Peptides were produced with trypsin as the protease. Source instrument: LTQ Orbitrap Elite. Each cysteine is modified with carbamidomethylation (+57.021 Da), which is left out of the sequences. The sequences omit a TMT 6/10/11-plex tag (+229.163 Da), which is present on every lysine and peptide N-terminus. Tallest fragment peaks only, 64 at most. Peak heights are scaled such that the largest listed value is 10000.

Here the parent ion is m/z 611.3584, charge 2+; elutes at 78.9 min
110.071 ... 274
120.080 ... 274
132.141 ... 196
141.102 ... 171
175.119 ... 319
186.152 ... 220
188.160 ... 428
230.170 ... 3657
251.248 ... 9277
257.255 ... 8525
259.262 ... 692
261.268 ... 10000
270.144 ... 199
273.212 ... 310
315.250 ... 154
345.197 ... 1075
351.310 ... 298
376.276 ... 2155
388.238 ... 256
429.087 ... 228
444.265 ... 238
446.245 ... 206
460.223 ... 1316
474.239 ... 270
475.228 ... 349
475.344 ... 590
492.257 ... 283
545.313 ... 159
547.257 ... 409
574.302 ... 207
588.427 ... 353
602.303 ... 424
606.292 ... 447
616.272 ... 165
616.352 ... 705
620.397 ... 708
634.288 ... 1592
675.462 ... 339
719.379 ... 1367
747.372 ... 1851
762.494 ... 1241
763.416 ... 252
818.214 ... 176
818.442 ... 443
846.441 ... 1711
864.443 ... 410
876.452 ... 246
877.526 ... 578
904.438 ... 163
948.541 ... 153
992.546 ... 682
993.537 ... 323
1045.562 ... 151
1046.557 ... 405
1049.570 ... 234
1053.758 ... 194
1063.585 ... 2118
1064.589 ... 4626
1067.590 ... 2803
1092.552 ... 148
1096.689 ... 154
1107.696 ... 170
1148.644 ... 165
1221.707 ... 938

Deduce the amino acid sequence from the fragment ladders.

The 2+ precursor ion, m/z 611.3584, has neutral mass 1220.702 Da.

y series read C-terminus first; origin at water plus a proton (19.018):
y1 376.276: +357.258 = K(+229.16)
y2 475.344: +99.068 = V
y3 588.427: +113.083 = L/I
y4 675.462: +87.035 = S
y5 762.494: +87.032 = S
y6 877.526: +115.032 = D
Last y ion to MH+: 344.18 = D with the terminal +229.16

b-ion ladder, read starting at the N-terminus, from a single proton (1.007):
b1 345.197: +344.190 = D with the terminal +229.16
b2 460.223: +115.026 = D
b3 547.257: +87.034 = S
b4 634.288: +87.031 = S
b5 747.372: +113.084 = L/I
b6 846.441: +99.069 = V
Gap from the last b ion to MH+ - H2O: 357.26 = K(+229.16)

Match: DDSSLVK, calculated mass 1220.702 Da. The ladders do not distinguish L from I.

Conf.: very high
Identified fragments: {"intact tag": 230.17, "y1+": 376.28, "b5+": 747.37, "b6+": 846.44, "b4+": 634.29, "a5+": 719.38, "b2+": 460.22, "y5+": 762.49, "b1+": 345.20, "prec+": 1221.71, "y2+": 475.34, "y6+": 877.53, "a4+": 606.29, "a6+": 818.44, "b3+": 547.26, "y3+": 588.43, "y4+": 675.46, "b4-H2O+": 616.27}